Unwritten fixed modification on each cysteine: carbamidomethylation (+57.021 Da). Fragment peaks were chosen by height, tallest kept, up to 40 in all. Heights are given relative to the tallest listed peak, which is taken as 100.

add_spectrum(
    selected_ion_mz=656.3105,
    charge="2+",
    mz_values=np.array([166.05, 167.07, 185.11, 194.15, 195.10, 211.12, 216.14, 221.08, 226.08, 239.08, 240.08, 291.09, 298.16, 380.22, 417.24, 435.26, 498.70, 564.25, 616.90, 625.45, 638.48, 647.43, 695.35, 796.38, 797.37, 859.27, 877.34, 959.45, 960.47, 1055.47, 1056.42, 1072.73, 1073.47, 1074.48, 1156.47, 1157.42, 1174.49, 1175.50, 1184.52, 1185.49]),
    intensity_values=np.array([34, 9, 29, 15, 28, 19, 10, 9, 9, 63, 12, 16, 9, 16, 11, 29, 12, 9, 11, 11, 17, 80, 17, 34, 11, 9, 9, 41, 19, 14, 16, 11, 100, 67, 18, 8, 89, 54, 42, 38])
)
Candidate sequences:
1) HTNYTMEHIR[+10.0083], 0.99
Modified residues: a heavy SILAC label on R10 | Chemical formula: C49[13C]6H84N14[15N]4O17S | Calculated monoisotopic mass: 1310.6065 Da | Precursor error: -0.1 ppm | Precursor neutral mass: 1310.606 Da
Annotation:
185.11 y1
211.12 a2
221.08 b2-H2O
239.08 b2
298.16 y2
417.24 y3-H2O
435.26 y3
564.25 y4
647.43 prec-H2O^2
695.35 y5
796.38 y6
797.37 y6 M+1
859.27 b7-H2O
877.34 b7
959.45 y7
960.47 y7 M+1
1055.47 y8-H2O
1056.42 y8-NH3
1073.47 y8
1074.48 y8 M+1
1156.47 y9-H2O
1157.42 y9-H2O M+1
1174.49 y9
1175.50 y9 M+1

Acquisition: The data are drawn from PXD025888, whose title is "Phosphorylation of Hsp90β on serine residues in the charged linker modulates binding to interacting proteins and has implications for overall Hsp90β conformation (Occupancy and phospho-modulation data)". Sample organism: Homo sapiens. The spectra were recorded on Orbitrap Fusion. The fragment scans are low resolution (about ±0.5 m/z).